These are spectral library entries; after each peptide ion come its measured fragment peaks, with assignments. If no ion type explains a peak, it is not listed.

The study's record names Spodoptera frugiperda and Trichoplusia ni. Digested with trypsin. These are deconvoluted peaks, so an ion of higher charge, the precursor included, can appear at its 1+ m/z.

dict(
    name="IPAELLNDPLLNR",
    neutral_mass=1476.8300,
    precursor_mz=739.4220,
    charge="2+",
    peaks={141.102: (14, "int. PA-CO"), 169.097: (24, "int. PA"), 175.119: (12, "y1"), 183.149: (11, "a2"), 201.087: (7, "int. AE"), 211.144: (14, "b2"), 282.181: (6, "b3"), 289.161: (6, "y2"), 298.140: (44, "int. PAE"), 314.170: (8, "int. AEL"), 383.229: (10, "a4"), 411.223: (33, "b4"), 496.313: (9, "a5"), 524.310: (9, "b5"), 595.357: (5, "y5-NH3"), 612.382: (100, "y5"), 727.409: (7, "y6"), 841.451: (22, "y7"), 954.535: (24, "y8"), 1067.621: (15, "y9"), 1196.665: (12, "y10"), 1267.700: (16, "y11"), 1364.751: (10, "y12")}
)
Estimated confidence: 99%

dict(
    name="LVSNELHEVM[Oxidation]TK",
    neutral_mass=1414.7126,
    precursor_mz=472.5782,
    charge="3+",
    peaks={110.072: (61, "Imm-H"), 129.103: (100, "y1-H2O"), 130.087: (50, "y1-NH3"), 147.113: (49, "y1"), 185.165: (94, "a2"), 213.160: (14, "b2"), 248.161: (15, "y2"), 331.125: (31, "int. SNE"), 395.196: (11, "y3"), 494.267: (10, "y4"), 623.306: (13, "y5"), 696.368: (26, "y6-CH4SO"), 760.366: (38, "y6"), 873.452: (11, "y7"), 1203.566: (21, "y10")}
)
Estimated confidence: 99%

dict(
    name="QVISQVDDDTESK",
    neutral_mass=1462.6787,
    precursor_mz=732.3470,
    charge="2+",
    peaks={129.102: (16, "y1-H2O"), 130.087: (7, "y1-NH3"), 147.113: (12, "y1"), 183.113: (55, "int. IS-H2O"), 200.139: (100, "a2"), 201.123: (6, "int. IS"), 210.124: (39, "b2-H2O"), 211.107: (10, "b2-NH3"), 216.098: (22, "int. SQ"), 216.133: (7, "y2-H2O"), 228.134: (52, "b2"), 234.145: (34, "y2"), 315.166: (5, "int. SQV"), 323.208: (12, "b3-H2O"), 324.190: (12, "b3-NH3"), 341.218: (10, "b3"), 345.176: (9, "y3-H2O"), 363.188: (8, "y3"), 411.224: (6, "b4-NH3"), 464.236: (25, "y4"), 538.299: (5, "b5-H2O"), 579.262: (18, "y5"), 694.289: (21, "y6"), 809.315: (38, "y7"), 908.384: (36, "y8"), 982.445: (5, "b9-H2O"), 1018.432: (7, "y9-H2O"), 1019.419: (14, "y9-NH3"), 1036.441: (6, "y9"), 1105.462: (7, "y10-H2O"), 1123.474: (49, "y10"), 1236.557: (33, "y11")}
)
Estimated confidence: 99%